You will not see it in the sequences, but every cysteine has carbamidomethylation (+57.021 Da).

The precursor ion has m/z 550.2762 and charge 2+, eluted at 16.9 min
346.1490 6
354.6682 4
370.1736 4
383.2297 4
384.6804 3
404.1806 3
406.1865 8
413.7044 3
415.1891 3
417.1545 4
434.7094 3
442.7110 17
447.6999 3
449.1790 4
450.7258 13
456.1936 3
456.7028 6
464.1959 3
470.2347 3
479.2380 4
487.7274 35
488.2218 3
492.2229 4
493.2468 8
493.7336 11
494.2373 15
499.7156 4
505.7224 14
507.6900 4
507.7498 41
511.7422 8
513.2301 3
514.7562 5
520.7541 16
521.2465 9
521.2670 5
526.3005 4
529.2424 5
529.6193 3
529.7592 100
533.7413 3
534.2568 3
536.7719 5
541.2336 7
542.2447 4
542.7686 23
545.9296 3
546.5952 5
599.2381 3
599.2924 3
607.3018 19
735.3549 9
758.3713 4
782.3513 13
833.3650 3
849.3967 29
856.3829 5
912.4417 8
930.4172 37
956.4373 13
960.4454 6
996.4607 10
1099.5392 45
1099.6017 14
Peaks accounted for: y(5)+ = 607.3018, y(6)+ = 735.3549, y(7)+ = 849.3967, y(8)++ = 493.7336, b(4)+ = 493.2468, b(7)++ = 434.7094, y(3)-NH3+ = 346.1490, p+ = 1099.5392
Candidates, best first:
1. LHNQPFMGR	65%
Observed mass: 1098.538 Da

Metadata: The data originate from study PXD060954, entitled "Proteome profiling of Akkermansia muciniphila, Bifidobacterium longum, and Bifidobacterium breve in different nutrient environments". In terms of species, the sample is from Akkermansia muciniphila ATCC BAA-835. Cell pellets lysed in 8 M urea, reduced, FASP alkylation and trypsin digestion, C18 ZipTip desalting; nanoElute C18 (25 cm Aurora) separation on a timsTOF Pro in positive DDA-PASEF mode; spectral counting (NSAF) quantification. The sample: strain: ATCC BAA-835; treatment: monoculture; medium: BHI base medium; material: cell pellet; time: 24 h. Digestion protease: trypsin. The experiment used timsTOF Pro as its mass spectrometer.